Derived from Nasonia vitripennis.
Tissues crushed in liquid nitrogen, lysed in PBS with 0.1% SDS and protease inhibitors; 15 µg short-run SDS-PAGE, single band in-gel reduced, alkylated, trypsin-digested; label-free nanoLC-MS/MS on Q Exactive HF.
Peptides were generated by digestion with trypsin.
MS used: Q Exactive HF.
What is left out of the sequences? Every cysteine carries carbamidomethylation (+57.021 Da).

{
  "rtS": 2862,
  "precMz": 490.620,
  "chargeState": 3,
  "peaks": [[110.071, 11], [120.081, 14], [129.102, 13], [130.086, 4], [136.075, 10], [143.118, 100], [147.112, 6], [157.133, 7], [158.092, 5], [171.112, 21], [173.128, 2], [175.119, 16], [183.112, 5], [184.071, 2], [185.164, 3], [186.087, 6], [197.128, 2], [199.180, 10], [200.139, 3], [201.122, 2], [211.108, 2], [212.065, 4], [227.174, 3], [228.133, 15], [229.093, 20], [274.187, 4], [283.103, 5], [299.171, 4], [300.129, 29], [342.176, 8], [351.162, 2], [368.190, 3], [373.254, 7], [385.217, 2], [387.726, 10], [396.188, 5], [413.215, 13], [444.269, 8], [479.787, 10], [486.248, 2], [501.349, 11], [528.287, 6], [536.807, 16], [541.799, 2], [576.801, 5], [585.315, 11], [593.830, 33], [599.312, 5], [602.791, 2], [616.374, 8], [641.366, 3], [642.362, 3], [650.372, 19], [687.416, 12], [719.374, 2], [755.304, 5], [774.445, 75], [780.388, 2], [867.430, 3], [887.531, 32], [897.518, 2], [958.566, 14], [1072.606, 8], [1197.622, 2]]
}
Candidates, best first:
- GIINNAISADKVVR (confidence 0.99)
Share of listed intensity explained: 80%; Measured neutral mass: 1468.838 Da
Fragment assignments: 143.118 [a2] | 774.445 [y7] | 593.830 [y11(2+)] | 887.531 [y8] | 300.129 [internal NNA] | 171.112 [b2] | 229.093 [internal NN] | 650.372 [y12(2+)] | 536.807 [y10(2+)] | 175.119 [y1] | 228.133 [internal IN] | 958.566 [y9] | 413.215 [internal INNA] | 687.416 [y6] | 585.315 [y11-17(2+)] | 501.349 [y4] | 199.180 [internal II-28] | 479.787 [y9(2+)] | 387.726 [y7(2+)] | 1072.606 [y10] | 444.269 [y8(2+)] | 342.176 [internal INN] | 616.374 [y5] | 373.254 [y3] | 186.087 [internal NA] | 158.092 [y1-17] | 183.112 [internal IS-18] | 299.171 [internal NAI] | 274.187 [y2] | 641.366 [y12-18(2+)] | 227.174 [internal II] | 200.139 [internal IN-28] | 173.128 [internal IS-28] | 201.122 [internal IS]